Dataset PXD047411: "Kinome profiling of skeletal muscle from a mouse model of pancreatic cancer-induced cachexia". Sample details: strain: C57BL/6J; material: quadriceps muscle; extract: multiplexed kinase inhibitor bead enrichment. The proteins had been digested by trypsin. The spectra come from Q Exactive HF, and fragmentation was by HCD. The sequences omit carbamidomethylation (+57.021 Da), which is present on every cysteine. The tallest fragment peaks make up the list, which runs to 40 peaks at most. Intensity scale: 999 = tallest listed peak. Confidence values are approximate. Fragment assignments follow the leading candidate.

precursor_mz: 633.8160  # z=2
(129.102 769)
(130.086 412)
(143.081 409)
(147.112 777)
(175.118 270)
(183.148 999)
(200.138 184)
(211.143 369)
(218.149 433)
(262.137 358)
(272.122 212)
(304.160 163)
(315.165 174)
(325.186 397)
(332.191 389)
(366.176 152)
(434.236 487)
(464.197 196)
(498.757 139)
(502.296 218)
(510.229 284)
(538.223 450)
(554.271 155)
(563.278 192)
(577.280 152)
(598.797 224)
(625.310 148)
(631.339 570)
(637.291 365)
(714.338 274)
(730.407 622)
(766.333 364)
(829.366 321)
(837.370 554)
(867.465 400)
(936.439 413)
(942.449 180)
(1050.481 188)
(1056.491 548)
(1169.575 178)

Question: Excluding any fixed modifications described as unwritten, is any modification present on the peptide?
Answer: Negative.

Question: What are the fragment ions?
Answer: 147.112 (y1) | 262.137 (y2) | 464.197 (y4) | 577.280 (y5) | 714.338 (y6) | 829.366 (y7) | 942.449 (y8) | 1056.491 (y9) | 1169.575 (y10) | 211.143 (b2) | 325.186 (b3) | 129.102 (y1-H2O) | 130.086 (y1-NH3) | 183.148 (a2) | 625.310 (precursor-NH3++) | 366.176 (int. IDH)

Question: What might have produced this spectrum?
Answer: PLNIDHLSDDK
Probability: 0.99

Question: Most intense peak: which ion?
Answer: m/z 183.148 is labelled a2, which refers to the first 2 residues (PL), charge 1+, minus CO.